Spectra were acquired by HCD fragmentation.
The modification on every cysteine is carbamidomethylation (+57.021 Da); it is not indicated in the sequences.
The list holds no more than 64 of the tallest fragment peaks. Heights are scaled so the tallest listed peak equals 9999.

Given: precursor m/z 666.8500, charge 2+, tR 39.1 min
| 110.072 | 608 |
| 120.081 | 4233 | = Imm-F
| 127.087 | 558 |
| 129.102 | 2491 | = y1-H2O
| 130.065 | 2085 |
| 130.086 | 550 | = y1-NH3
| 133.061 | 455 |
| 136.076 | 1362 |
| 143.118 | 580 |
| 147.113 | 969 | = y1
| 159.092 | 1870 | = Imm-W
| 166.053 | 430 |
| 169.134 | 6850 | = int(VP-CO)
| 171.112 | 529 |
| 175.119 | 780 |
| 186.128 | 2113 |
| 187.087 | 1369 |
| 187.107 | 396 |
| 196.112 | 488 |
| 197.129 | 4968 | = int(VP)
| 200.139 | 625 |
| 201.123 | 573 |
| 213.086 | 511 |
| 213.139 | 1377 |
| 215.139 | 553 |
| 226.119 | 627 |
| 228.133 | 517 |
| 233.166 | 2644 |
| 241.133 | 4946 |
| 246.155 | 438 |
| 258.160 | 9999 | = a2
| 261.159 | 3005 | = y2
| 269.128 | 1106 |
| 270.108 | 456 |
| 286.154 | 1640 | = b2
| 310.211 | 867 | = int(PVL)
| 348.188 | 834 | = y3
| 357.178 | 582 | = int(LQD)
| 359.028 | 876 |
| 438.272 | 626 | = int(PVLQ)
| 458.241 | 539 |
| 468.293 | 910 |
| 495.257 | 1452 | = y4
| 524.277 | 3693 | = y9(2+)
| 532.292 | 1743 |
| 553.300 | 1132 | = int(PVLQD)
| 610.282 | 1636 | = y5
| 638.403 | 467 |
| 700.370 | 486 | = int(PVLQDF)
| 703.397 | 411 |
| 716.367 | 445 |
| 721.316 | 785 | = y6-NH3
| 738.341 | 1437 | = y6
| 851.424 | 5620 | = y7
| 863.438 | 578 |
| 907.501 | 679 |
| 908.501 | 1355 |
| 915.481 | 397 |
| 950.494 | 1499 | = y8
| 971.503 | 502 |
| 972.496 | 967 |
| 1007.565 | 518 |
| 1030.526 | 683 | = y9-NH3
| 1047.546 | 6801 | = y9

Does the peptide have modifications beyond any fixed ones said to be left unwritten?
None to report.

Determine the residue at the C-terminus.
Lysine, i.e. K.

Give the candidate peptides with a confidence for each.
WVPVLQDFSNK [0.99]

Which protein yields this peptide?
T-cell immunomodulatory protein (ITFG1, Q8TB96), residues 300 to 310.

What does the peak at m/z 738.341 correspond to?
The annotation at m/z 738.341 is y6, which stands for the last 6 residues (QDFSNK), charge 1+.

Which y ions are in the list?
y1, y2, y3, y4, y5, y6, y7, y8 and y9.

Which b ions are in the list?
b2.